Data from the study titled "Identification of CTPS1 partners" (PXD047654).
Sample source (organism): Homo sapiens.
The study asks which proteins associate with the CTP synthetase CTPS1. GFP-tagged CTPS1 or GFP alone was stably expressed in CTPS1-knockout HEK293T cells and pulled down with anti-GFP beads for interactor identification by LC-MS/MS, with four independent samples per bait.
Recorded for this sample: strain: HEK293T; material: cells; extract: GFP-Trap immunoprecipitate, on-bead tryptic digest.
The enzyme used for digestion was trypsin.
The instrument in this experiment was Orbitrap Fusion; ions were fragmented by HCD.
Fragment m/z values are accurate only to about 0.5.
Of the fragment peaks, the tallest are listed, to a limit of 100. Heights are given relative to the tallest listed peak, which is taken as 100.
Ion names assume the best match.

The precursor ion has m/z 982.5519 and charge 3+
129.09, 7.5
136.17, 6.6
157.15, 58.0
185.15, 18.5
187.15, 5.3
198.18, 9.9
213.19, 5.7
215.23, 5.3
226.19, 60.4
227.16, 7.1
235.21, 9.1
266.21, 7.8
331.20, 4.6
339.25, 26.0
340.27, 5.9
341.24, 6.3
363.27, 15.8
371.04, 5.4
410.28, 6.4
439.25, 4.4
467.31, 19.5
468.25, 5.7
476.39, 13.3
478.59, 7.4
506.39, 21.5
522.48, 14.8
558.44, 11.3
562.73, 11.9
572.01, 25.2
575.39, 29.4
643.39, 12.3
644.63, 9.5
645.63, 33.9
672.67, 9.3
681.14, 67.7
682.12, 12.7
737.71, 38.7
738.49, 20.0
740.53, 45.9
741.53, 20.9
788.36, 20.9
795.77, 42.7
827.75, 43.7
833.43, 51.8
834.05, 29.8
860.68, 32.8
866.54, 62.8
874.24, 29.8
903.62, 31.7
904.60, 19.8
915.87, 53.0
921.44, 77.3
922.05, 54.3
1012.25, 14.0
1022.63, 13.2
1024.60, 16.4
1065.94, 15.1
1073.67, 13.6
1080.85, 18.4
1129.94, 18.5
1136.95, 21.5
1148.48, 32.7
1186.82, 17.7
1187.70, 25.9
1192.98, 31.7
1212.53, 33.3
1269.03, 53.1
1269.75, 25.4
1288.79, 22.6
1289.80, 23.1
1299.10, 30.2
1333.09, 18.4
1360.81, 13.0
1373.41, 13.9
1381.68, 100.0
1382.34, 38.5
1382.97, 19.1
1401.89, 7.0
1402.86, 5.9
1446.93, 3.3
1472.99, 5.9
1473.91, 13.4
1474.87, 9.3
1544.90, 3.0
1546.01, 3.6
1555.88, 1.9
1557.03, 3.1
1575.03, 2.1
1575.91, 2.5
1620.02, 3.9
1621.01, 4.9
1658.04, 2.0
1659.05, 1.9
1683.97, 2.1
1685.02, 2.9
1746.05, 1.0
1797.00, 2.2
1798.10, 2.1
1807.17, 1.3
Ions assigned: 506.39 y4 | 643.39 y5 | 740.53 y6 | 371.04 y6 2+ | 1073.67 y9 | 1187.70 y10 | 1288.79 y11 | 1401.89 y12 | 1472.99 y13 | 1620.02 y14 | 1148.48 y20 2+ | 1212.53 y21 2+ | 1269.03 y22 2+ | 1333.09 y23 2+ | 1381.68 y24 2+ | 921.44 y24 3+ | 185.15 b2 | 410.28 b4 | 1473.91 b13 | 737.71 b13 2+ | 1544.90 b14 | 1658.04 b15 | 157.15 a2 | 903.62 y7 or y16 2+ | 136.17 Imm-Y | 741.53 y6 M+1 | 1402.86 y12 M+1 | 1474.87 b13 M+1 | 1546.01 b14 M+1 | 1621.01 y14 M+1 | 1659.05 b15 M+1
Plausible peptides: {"AIPQLQGYLRSVFALTNGIYPHKLVF": "very high"}
Modified residues: none; Theoretical neutral mass: 2944.6327 Da; Precursor error: +0.4 ppm; Intensity explained: 36%; Bond coverage: 14 of 25; Protein's organism: Homo sapiens; Neutral mass: 2944.634 Da